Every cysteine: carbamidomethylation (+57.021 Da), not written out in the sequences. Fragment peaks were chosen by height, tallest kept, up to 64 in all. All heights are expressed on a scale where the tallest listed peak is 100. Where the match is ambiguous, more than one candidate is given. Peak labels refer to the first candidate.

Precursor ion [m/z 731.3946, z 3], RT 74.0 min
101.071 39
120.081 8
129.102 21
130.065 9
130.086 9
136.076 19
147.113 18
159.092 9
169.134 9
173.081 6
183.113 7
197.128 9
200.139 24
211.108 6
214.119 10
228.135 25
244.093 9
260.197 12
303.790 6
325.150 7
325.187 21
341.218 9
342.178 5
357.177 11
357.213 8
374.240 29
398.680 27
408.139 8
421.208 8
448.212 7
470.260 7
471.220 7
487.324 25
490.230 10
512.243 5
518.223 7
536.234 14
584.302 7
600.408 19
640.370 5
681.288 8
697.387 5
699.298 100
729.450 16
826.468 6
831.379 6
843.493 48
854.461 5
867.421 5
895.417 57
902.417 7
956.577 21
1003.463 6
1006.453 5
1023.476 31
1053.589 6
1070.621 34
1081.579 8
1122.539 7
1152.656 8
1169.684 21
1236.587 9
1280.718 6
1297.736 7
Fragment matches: y1 +K = 147.113; y2 +I = 260.197; y3 +N = 374.240; y4 +L = 487.324; y5 +L = 600.408; y6 +E = 729.450; y7 +N = 843.493; y8 +L = 956.577; y9 +N = 1070.621; y10 +V = 1169.684; y11 +Q = 1297.736; b3 +KYE = 421.208; b3²⁺ = 211.108; b4 +D = 536.234; b5 +Y = 699.298; b6²⁺ +P = 398.680; b7 +V = 895.417; b7²⁺ = 448.212; b8 +Q = 1023.476; b8²⁺ = 512.243; b9 +V = 1122.539; b10 +N = 1236.587; y1-H2O = 129.102; y1-NH3 = 130.086; y3-NH3 = 357.213; y7-NH3 = 826.468; y9-NH3 = 1053.589; y10-NH3 = 1152.656; y11-NH3 = 1280.718; y11-H2O²⁺ = 640.370; b4-H2O = 518.223; b5-H2O = 681.288; b8-NH3 = 1006.453; a7 = 867.421; PV-CO internal = 169.134; PV internal = 197.128; VQ-CO internal = 200.139; VN internal = 214.119; VQ internal = 228.135; NE internal = 244.093; PVQ internal = 325.187; LLN internal = 341.218; QVN internal = 342.178; LNE internal = 357.177; YED internal = 408.139; LNEL internal = 470.260; NLNE internal = 471.220; imm(Q) = 101.071; imm(Y) = 136.076
ID: KYEDYPVQVNLNELLNIK - almost certain
Precursor error: +4.3 ppm
Intensity explained: 89%
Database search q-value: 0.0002
Precursor neutral mass: 2191.162 Da

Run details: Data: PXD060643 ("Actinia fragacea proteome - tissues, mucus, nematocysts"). Sample from Actinia fragacea. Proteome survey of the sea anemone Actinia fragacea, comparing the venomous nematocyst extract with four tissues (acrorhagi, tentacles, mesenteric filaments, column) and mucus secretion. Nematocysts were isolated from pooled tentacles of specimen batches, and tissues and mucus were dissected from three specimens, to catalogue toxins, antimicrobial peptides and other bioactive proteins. Sample details: extract: SDT buffer protein extract, trypsin digest. Digested with trypsin. The measurements used Q Exactive HF as the mass spectrometer and HCD for fragmentation.